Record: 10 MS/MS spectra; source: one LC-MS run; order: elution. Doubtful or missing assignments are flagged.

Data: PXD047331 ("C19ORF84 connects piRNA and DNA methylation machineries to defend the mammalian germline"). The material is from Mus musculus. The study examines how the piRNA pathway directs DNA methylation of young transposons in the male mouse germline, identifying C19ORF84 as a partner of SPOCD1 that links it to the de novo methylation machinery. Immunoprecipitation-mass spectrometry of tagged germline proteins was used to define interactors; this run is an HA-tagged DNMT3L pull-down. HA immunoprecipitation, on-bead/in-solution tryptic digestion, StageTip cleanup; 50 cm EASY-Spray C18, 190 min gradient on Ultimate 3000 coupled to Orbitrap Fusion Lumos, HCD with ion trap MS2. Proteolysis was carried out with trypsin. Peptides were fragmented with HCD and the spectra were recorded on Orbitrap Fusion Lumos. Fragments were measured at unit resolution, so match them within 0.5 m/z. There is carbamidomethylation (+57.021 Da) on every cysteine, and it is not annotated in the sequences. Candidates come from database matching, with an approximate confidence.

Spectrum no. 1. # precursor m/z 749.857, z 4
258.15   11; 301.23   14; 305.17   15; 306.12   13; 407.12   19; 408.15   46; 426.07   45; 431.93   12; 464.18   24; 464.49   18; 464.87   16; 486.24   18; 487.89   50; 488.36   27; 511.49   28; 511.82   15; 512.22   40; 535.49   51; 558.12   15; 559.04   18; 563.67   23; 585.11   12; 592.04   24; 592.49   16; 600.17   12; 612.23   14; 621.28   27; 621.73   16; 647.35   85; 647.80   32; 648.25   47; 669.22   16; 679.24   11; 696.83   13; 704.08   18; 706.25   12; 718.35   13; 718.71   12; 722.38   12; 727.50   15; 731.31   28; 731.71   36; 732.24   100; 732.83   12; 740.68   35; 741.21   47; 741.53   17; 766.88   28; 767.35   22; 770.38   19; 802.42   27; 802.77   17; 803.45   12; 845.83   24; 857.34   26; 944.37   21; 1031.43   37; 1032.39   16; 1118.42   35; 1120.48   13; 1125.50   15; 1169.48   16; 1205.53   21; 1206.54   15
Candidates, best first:
#1 HYGIKPETGAAPAPAAASTSSSSSTSSSSSSK - 99%
Backbone bonds with an ion: 15 of 31; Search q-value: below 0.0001; Protein's organism: Mus musculus
Peak annotations:
- 301.23: b2
- 408.15: y4
- 511.82: b16^3+
- 535.49: b17^3+
- 647.35: b13^2+
- 669.22: y7
- 731.71: b15^2+
- 766.88: b16^2+
- 770.38: y8
- 802.42: b17^2+
- 845.83: b18^2+
- 857.34: y9
- 944.37: y10
- 1031.43: y11
- 1032.39: y11 isotope
- 1118.42: y12
- 1125.50: b11
- 1205.53: y13
- 1206.54: y13 isotope

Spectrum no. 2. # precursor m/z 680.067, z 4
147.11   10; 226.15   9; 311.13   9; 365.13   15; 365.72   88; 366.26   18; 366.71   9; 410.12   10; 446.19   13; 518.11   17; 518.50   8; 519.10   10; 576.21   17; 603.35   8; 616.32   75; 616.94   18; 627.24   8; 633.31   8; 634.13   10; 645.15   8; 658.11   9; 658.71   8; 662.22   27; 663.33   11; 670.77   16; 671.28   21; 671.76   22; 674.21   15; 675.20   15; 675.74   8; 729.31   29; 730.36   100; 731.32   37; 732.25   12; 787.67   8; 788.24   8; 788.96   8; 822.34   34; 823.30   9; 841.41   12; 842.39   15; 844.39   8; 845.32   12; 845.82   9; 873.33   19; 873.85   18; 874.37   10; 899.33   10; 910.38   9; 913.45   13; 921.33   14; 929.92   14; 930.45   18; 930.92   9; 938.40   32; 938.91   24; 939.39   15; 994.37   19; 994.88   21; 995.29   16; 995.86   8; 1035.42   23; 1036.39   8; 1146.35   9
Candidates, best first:
#1 M[Oxidation]KLEPNLGEDDEDKDLEPGPSGTSK - 99%
Backbone bonds with an ion: 11 of 24; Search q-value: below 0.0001; Protein's organism: Mus musculus
Peak annotations:
- 147.11: y1
- 365.13: b6^2+
- 518.11: b4
- 576.21: y6
- 616.32: y7-NH3
- 633.31: y7
- 675.74: prec-H2O^4+
- 729.31: b6
- 730.36: y8
- 731.32: y8 isotope
- 787.67: y15^2+
- 842.39: b7
- 845.32: y16^2+
- 873.33: b15^2+
- 899.33: b8
- 910.38: y17^2+
- 938.40: y18^2+
- 994.37: b17^2+

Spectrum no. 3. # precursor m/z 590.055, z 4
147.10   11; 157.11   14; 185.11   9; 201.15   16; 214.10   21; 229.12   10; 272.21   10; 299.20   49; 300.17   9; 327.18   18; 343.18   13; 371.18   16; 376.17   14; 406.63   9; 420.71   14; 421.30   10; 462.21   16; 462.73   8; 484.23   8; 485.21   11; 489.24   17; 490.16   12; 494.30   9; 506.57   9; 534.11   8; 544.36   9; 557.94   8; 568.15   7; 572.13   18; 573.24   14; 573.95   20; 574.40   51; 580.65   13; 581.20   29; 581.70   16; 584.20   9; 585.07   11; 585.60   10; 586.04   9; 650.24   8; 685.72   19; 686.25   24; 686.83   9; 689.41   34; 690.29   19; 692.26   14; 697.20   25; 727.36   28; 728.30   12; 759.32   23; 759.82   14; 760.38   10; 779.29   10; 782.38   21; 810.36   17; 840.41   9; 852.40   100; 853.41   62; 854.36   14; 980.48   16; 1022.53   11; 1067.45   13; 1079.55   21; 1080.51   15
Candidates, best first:
#1 KRLEEALM[Oxidation]ADM[Oxidation]LAHVEELAR - 99%
Backbone bonds with an ion: 6 of 19; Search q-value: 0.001; Protein's organism: Mus musculus
Peak annotations:
- 157.11: y1-H2O
- 229.12: y2-NH3
- 420.71: b7^2+
- 494.30: b8^2+
- 568.15: y15^3+
- 650.24: y11^2+
- 727.36: b6
- 728.30: b6 isotope
- 759.32: y13^2+
- 840.41: b7
- 980.48: y17^2+

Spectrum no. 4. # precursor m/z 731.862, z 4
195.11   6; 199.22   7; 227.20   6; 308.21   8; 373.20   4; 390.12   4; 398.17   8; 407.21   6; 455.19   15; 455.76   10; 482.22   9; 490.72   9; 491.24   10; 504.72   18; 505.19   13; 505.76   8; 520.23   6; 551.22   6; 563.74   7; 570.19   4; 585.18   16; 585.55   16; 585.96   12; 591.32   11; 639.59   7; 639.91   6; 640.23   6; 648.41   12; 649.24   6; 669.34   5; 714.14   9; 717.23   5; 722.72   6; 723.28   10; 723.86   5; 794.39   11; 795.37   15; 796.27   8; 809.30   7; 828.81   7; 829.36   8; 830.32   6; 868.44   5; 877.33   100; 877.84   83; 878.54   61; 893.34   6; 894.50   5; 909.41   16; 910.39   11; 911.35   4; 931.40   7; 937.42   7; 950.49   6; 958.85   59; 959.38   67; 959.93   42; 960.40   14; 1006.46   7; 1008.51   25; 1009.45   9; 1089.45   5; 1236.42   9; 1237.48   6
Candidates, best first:
#1 GHIVLAGM[Oxidation]NVYPSEFENIKEEYNVR - 99%
Backbone bonds with an ion: 14 of 24; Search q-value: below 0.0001; Protein's organism: Mus musculus
Peak annotations:
- 195.11: b2
- 308.21: b3
- 398.17: b8^2+
- 407.21: b4
- 455.19: b9^2+
- 504.72: b10^2+
- 520.23: b5
- 551.22: y4
- 585.55: y14^3+
- 591.32: b6
- 648.41: b7
- 649.24: b7 isotope
- 669.34: b13-H2O^2+
- 795.37: b8
- 796.27: b8 isotope
- 809.30: y6
- 829.36: y13^2+
- 868.44: y14-H2O^2+
- 877.33: y14^2+
- 909.41: b9
- 910.39: b9 isotope
- 937.42: y7
- 959.38: y15^2+
- 1008.51: b10
- 1009.45: b10 isotope

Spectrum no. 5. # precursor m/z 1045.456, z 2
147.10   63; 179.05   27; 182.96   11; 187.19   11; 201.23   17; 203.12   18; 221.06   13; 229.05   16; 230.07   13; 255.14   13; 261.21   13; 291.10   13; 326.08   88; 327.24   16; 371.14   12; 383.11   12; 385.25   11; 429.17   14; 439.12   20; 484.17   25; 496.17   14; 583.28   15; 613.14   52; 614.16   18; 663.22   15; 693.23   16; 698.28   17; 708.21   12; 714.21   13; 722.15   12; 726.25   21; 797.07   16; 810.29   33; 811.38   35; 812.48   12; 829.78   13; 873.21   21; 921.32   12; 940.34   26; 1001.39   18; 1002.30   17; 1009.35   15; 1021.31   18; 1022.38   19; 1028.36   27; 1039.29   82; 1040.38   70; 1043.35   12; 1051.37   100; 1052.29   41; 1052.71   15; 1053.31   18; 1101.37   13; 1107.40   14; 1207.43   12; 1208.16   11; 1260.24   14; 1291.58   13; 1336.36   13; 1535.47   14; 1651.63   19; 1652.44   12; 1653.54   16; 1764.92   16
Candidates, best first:
#1 TQPGDGPASEVPAEGEEIFC - 99%
Backbone bonds with an ion: 8 of 19; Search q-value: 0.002; Protein's organism: Mus musculus
Peak annotations:
- 179.05: y1
- 230.07: b2
- 326.08: y2
- 439.12: y3
- 811.38: b9
- 812.48: b9 isotope
- 940.34: b10
- 1021.31: b11-H2O
- 1022.38: b11-NH3
- 1039.29: b11
- 1051.37: y9
- 1052.29: y9 isotope
- 1207.43: b13
- 1651.63: b17
- 1652.44: b17 isotope

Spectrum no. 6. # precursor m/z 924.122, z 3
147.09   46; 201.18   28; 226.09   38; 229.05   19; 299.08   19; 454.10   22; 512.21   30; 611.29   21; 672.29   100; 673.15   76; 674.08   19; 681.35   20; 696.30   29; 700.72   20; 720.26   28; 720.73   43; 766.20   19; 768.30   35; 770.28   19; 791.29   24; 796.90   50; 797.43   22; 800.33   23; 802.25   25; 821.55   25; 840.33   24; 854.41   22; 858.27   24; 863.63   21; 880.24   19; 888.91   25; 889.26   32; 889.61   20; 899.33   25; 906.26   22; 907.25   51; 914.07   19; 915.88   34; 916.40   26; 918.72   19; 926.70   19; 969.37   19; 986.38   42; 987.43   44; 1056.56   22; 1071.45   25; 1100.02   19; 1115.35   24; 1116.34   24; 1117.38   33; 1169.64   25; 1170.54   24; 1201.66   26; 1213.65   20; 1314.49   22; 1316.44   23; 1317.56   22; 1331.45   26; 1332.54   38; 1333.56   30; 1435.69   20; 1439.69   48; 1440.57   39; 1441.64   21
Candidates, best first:
#1 EKLGDQDVWM[Oxidation]LPQVEWQPGETLR - 90%
Backbone bonds with an ion: 6 of 22; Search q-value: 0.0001; Protein's organism: Mus musculus
Peak annotations:
- 672.29: y6
- 720.73: y12^2+
- 800.33: y7
- 969.37: y8-NH3
- 986.38: y8
- 1071.45: b9
- 1115.35: y9
- 1331.45: b11
- 1439.69: y12
- 1440.57: y12 isotope

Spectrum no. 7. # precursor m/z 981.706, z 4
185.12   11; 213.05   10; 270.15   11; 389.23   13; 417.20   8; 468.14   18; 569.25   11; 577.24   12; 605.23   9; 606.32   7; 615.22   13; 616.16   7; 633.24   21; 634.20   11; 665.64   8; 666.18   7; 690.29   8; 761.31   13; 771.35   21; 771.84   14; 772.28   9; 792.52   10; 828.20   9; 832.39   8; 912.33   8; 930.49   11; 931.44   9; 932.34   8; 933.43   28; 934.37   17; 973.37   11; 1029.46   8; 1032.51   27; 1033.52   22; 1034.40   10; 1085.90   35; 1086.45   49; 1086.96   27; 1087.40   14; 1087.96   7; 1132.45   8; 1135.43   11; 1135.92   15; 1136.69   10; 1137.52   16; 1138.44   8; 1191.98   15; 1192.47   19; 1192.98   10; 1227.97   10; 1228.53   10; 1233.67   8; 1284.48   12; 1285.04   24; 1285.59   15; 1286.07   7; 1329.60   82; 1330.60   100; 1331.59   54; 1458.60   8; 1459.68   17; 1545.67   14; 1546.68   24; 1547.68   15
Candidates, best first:
#1 TM[Oxidation]M[Oxidation]ACGGSIQTSVNALVPDVLGHCQVFEETQIGGER - 60%
#2 VPSMGAMNAAPLDFGFSCPRYGKMCAWCAQGLFLI - 10%
Peak annotations, taking the likeliest candidate:
- 666.18: b6-H2O
- 828.20: b8
- 930.49: y16^2+
- 1086.45: y19^2+
- 1135.92: y20^2+
- 1192.47: y21^2+
- 1227.97: y22^2+
- 1285.04: y23^2+
- 1330.60: b25^2+

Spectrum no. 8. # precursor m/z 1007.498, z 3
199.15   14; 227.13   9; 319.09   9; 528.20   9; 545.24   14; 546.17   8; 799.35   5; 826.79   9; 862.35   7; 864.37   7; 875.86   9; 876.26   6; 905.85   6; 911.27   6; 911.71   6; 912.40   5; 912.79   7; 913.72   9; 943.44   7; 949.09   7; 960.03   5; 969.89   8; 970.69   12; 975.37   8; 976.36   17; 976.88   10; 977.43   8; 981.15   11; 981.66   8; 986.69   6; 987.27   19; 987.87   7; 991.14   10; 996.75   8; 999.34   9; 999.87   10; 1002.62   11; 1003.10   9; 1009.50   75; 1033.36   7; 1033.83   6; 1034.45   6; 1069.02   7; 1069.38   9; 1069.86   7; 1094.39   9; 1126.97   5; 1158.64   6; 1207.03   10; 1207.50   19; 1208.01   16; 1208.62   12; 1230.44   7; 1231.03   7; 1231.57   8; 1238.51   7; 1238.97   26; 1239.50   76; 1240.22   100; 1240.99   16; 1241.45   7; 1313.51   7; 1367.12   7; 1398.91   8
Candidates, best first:
#1 LLGNM[Oxidation]PENAQIDDDLFDKINEAM[Oxidation]LIR - 90%
Backbone bonds with an ion: 8 of 25; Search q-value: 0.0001; Protein's organism: Mus musculus
Peak annotations:
- 199.15: a2
- 227.13: b2
- 528.20: b5-NH3
- 545.24: b5
- 862.35: y7
- 912.79: y15^2+
- 969.89: y25^3+
- 975.37: y8
- 1033.36: y17^2+
- 1238.97: y21^2+
- 1367.12: b24^2+

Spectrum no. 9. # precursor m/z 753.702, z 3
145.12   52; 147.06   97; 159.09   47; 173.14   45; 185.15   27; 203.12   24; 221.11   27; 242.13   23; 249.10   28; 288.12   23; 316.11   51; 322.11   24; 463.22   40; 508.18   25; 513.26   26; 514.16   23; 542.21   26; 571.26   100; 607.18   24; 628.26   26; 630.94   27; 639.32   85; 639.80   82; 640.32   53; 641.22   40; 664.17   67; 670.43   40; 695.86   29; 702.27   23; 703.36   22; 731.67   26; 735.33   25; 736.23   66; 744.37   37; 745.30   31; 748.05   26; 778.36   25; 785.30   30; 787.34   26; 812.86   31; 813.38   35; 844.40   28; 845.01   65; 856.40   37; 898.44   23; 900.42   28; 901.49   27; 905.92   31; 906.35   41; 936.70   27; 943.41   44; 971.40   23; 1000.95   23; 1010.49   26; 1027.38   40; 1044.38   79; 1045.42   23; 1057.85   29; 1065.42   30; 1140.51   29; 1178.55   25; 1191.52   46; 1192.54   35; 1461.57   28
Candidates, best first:
#1 TAFEWYGTYLELCEVLHK - 99%
Backbone bonds with an ion: 9 of 17; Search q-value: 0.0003; Protein's organism: Mus musculus
Peak annotations:
- 145.12: a2
- 147.06: y1
- 159.09: W immonium
- 173.14: b2
- 571.26: y9^2+
- 607.18: a5 or y5-H2O
- 731.67: y12^2+
- 748.05: prec-H2O^3+
- 785.30: y6
- 813.38: y13^2+
- 898.44: y7
- 906.35: y14^2+
- 1010.49: y8-NH3
- 1027.38: y8
- 1044.38: y16^2+
- 1140.51: y9
- 1461.57: y12

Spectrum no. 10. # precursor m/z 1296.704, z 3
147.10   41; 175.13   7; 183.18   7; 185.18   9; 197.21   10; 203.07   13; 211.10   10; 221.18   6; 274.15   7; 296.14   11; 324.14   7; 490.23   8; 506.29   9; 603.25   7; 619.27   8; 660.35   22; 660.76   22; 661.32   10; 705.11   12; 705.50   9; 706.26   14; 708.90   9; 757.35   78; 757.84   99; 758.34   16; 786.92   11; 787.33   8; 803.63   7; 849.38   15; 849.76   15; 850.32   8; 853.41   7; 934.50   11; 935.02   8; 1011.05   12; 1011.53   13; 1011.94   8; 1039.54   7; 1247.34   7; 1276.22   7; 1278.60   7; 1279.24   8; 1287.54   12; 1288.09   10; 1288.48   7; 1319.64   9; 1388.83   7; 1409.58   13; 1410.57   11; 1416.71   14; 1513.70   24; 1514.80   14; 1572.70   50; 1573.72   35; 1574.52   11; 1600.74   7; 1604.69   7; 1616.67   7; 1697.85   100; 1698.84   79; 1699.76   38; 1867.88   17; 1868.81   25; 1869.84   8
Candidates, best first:
#1 LTHVEPQDFSLAAYPVVPLIPSPPPPPLGTSPSLTPR - 90%
Backbone bonds with an ion: 10 of 36; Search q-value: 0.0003; Protein's organism: Mus musculus
Peak annotations:
- 175.13: y1
- 324.14: a3
- 660.35: y13^2+
- 705.50: b13^2+
- 708.90: y14^2+
- 757.35: y7
- 757.84: y15^2+
- 786.92: b14^2+
- 849.38: y17^2+
- 934.50: b17^2+
- 1011.05: y20^2+
- 1319.64: y13
- 1409.58: b13
- 1410.57: b13 isotope
- 1416.71: y14
- 1513.70: y15
- 1514.80: y15 isotope
- 1572.70: b14
- 1573.72: b14 isotope
- 1600.74: y16
- 1697.85: y17
- 1698.84: y17 isotope
- 1867.88: b17